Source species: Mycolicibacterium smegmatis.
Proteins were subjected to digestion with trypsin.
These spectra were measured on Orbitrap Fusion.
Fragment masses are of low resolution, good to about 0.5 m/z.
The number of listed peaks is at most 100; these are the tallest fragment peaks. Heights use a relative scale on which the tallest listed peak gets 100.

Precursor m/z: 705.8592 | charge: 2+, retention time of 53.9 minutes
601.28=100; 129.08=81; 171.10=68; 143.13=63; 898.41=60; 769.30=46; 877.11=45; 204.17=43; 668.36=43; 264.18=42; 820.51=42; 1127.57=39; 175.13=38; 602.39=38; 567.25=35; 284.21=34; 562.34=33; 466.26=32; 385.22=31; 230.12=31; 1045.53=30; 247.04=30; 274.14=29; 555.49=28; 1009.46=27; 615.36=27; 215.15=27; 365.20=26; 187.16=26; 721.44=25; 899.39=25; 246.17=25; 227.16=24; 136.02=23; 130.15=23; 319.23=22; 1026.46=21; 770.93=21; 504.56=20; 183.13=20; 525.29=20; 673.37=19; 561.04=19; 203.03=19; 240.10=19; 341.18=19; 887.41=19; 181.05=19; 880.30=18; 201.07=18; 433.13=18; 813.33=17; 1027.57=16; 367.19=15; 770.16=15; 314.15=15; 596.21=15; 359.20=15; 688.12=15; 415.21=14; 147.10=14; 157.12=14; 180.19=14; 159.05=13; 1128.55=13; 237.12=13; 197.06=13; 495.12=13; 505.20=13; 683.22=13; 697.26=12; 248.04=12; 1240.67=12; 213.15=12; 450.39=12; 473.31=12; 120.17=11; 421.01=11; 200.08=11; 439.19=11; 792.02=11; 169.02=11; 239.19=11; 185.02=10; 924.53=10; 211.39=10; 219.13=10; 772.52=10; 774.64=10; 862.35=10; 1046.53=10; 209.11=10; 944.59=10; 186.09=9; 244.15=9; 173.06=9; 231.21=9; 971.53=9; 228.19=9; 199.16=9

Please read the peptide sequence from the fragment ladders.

The precursor ion (m/z 705.8592, charge 2+) has a neutral mass of 1409.704 Da.

y series, C-terminal end first, starting from the mass of water plus a proton (19.018):
y1 147.10: +128.08 = K/Q
y2 204.17: +57.07 = G
y3 319.23: +115.06 = D
y4 466.26: +147.03 = F
y5 567.25: +100.99 = T
y6 668.36: +101.11 = T
y7 769.30: +100.94 = T
y8 898.41: +129.11 = E
y9 1026.46: +128.05 = K/Q
y10 1127.57: +101.11 = T
y11 1240.67: +113.10 = L/I
Taking the last y ion from MH+ leaves 170.04 = tentatively A + V, or G + L/I, order unknown

b series from the N-terminal end, starting value H+ (1.007):
b2 171.10: +170.09 = tentatively A + V, or G + L/I, order unknown
b3 284.21: +113.11 = L/I
b4 385.22: +101.01 = T

From these steps alone: [gap 170.09]LT(K/Q)ETTTFDG(K/Q). L is written for L/I.

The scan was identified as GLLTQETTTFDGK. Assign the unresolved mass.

The gap of 170.09 is GL, calculated 170.106.
Its calculated mass is 1409.704 Da, and the precursor gives 1409.704.

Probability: 99%
Annotation:
mz,ion
147.10,y1
204.17,y2
319.23,y3
466.26,y4
567.25,y5
668.36,y6
769.30,y7
898.41,y8
1026.46,y9
1127.57,y10
1240.67,y11
171.10,b2
284.21,b3
385.22,b4
129.08,y1-H2O
187.16,y2-NH3
1009.46,y9-NH3
367.19,b4-H2O
143.13,a2
120.17,F immonium
770.16,y7 13C
899.39,y8 13C
1027.57,y9 13C
1128.55,y10 13C